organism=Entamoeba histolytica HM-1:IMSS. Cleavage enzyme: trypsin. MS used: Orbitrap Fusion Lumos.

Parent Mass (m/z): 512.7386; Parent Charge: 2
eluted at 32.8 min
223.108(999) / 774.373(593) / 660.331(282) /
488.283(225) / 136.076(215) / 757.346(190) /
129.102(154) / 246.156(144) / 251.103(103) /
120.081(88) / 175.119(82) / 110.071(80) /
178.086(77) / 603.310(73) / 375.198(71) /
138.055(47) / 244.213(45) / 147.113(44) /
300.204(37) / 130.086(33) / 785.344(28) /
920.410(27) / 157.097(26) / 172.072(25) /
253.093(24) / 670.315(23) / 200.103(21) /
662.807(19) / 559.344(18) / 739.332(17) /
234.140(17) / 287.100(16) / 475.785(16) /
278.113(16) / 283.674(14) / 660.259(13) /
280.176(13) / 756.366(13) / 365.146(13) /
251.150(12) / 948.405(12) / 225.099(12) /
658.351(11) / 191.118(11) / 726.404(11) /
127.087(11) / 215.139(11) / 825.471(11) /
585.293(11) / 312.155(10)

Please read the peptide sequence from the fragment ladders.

The precursor appears at m/z 512.7386 with charge 2+; its neutral mass is 1023.463 Da.

y ladder from the C-terminus, baseline water + proton = 19.018:
y1 175.119: +156.101 = R
y2 246.156: +71.037 = A
y3 375.198: +129.042 = E
y4 488.283: +113.085 = L/I
y5 603.310: +115.027 = D
y6 660.331: +57.021 = G
y7 774.373: +114.042 = N
MH+ minus the last y ion: 250.10 = a gap that fits S + Y (order open)

The b ions, taken from the N-terminus, build up from a proton (1.007):
b2 251.103: +250.096 = a gap that fits S + Y (order open)
b3 365.146: +114.043 = N

Sequence with mass gaps: [250.096]NGDLEAR. Each L may be isoleucine.

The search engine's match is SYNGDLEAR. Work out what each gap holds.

250.096 Da is SY, whose residues add up to 250.095.
The peptide's calculated mass is 1023.462 Da.

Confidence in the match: confident
Peak annotations:
175.119	y1
246.156	y2
375.198	y3
488.283	y4
603.310	y5
660.331	y6
774.373	y7
251.103	b2
365.146	b3
585.293	y5-H2O
756.366	y7-H2O
757.346	y7-NH3
920.410	y8-NH3
223.108	a2
172.072	internal NG
278.113	internal YN
287.100	internal NGD
136.076	Y immonium